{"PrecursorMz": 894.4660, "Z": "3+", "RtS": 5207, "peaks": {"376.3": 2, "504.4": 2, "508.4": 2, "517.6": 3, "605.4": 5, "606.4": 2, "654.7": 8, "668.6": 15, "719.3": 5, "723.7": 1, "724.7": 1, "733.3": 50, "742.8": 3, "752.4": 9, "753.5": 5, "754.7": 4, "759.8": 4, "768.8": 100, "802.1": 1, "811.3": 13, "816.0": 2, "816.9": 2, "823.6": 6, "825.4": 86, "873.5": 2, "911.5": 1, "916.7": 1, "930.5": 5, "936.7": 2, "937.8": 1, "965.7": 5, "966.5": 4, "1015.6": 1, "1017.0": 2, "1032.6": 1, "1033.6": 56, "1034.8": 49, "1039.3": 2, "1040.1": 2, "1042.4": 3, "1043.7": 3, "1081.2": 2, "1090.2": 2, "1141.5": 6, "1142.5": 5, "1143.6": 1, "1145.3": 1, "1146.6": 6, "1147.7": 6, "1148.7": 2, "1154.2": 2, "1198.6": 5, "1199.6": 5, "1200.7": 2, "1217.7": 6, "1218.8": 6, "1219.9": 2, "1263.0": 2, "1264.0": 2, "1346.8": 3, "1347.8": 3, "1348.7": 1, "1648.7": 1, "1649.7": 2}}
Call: (tmt)-GETFSC(cam)MVGHEALPLAFTQK(tmt)
Assignment confidence: 99%
Modifications: a TMT 6/10/11-plex tag on the N-terminus, carbamidomethylation on C6 and a TMT 6/10/11-plex tag on K20
Share of listed intensity explained: 75%
Cleavages seen: 14 of 19
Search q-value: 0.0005
Neutral mass: 2680.376 Da
Ion assignments:
376.3: y1
504.4: y2
517.6: y7++
605.4: y3
606.4: y3 isotope
668.6: b10++
733.3: b11++
752.4: y4
753.5: y4 isotope
768.8: b12++
811.3: y13-H2O++
823.6: y5
825.4: b13++
911.5: b6
936.7: y6
937.8: y6 isotope
965.7: b16++
1033.6: y7
1039.3: b17++
1042.4: b7
1141.5: b8
1142.5: b8 isotope
1146.6: y8
1198.6: b9
1217.7: y9
1218.8: y9 isotope
1346.8: y10
1347.8: y10 isotope
1648.7: b13

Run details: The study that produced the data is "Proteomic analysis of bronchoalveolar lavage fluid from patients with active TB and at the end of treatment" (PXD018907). Source species: Homo sapiens. Experimental condition: material: bronchoalveolar lavage fluid supernatant; mixed groups: active TB pretreatment and end of treatment in one TMT set; extract: albumin and IgG depleted, C18 StageTip fractionated peptides; fraction: fraction 8. Protease for the digest: trypsin. The instrument in this experiment was Orbitrap Fusion Lumos; ions were fragmented by CID. Fragments were measured at unit resolution, so match them within 0.5 m/z.